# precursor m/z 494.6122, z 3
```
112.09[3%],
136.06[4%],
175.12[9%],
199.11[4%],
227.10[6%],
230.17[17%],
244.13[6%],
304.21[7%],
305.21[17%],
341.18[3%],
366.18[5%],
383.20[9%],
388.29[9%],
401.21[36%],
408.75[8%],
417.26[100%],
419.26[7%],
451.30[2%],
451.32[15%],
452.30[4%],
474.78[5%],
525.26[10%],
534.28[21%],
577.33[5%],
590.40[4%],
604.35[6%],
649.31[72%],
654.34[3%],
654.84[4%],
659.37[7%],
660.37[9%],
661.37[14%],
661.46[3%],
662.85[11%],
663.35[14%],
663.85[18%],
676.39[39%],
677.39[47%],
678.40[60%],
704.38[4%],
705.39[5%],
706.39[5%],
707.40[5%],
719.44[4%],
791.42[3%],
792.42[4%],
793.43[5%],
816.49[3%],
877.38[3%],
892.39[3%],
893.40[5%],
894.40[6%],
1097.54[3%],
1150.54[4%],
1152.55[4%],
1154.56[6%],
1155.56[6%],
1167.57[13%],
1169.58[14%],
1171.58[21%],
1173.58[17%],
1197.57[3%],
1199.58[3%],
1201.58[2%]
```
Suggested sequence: (tmtpro)-NDDPERK(tmtpro) (confident, 99%)
Elemental formula: C50[13C]14H106N14[15N]4O21 | Theoretical neutral mass: 1480.8131 Da | Precursor error: +1.1 ppm | Share of listed intensity explained: 36% | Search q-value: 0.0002 | Protein match: Ras-related protein Rab-35 (RAB35, Q15286) | Location: 122-128 | Protein's organism: Homo sapiens | Neutral mass: 1480.815 Da | Residues whose order the peaks leave open: P4-E5
Peak annotations:
- y1, 451.32
- y2++, 304.21
- y4++, 417.26
- y5++, 474.78
- b1, 419.26
- b2, 534.28
- b3, 649.31
- y2-NH3, 590.40
- y3-NH3, 719.44
- y4-NH3, 816.49
- y4-NH3++, 408.75
- int. PER, 383.20
- imm(R-NH3), 112.09
- tag ion, 305.21

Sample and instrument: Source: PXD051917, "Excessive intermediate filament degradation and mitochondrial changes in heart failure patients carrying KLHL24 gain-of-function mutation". Sample source (organism): Homo sapiens. Peptides were generated by digestion with trypsin. Instrument and fragmentation method: Orbitrap Exploris 480, HCD.